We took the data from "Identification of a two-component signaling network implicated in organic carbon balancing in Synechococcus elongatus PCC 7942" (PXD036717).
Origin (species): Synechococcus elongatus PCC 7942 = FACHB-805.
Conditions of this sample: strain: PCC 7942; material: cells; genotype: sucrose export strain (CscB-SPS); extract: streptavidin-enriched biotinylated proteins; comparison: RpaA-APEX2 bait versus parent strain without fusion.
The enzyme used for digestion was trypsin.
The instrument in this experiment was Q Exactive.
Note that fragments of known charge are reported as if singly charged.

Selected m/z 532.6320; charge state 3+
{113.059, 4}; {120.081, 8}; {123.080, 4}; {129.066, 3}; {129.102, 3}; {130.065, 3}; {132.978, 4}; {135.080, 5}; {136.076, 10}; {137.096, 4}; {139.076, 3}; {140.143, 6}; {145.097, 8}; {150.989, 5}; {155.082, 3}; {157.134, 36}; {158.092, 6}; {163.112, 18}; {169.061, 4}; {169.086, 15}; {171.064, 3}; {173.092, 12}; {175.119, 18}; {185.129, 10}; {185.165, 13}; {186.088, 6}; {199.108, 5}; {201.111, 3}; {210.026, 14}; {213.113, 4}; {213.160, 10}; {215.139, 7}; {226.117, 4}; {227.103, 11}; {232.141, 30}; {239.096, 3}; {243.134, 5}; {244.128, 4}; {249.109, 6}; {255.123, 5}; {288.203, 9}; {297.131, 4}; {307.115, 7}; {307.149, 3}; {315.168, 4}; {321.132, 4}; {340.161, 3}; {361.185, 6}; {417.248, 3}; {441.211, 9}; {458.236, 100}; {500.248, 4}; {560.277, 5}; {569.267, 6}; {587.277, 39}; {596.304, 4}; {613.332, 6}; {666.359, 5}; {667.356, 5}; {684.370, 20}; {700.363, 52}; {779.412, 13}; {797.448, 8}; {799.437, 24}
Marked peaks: 175.119 = y(1) +R | 232.141 = y(2) +G | 361.185 = y(3) +E | 458.236 = y(4) +P | 587.277 = y(5) +E | 700.363 = y(6) +L | 799.437 = y(7) +V | 185.129 = b(2) +AI | 613.332 = b(7) | 684.370 = b(8) +A | 797.448 = b(9) +I | 158.092 = y(1)-NH3 | 441.211 = y(4)-NH3 | 569.267 = y(5)-H2O | 596.304 = b(7)-NH3 | 666.359 = b(8)-H2O | 157.134 = a(2) | 145.097 = internal-TA-CO | 155.082 = internal-TA-H2O | 173.092 = internal-TA | 185.165 = internal-IV-CO | 186.088 = internal-GQ | 199.108 = internal-EP-CO | 213.160 = internal-IV | 215.139 = internal-LE-CO | 226.117 = internal-TAA-H2O | 227.103 = internal-EP | 243.134 = internal-LE | 244.128 = internal-TAA | 315.168 = internal-TAAA
Suggested sequence: AIGQTAAAIVLEPEGR
Estimated probability: 0.99
Modified residues: none
Formula: C69H118N20O23
Theoretical neutral mass: 1594.8679 Da
Explained intensity: 70%
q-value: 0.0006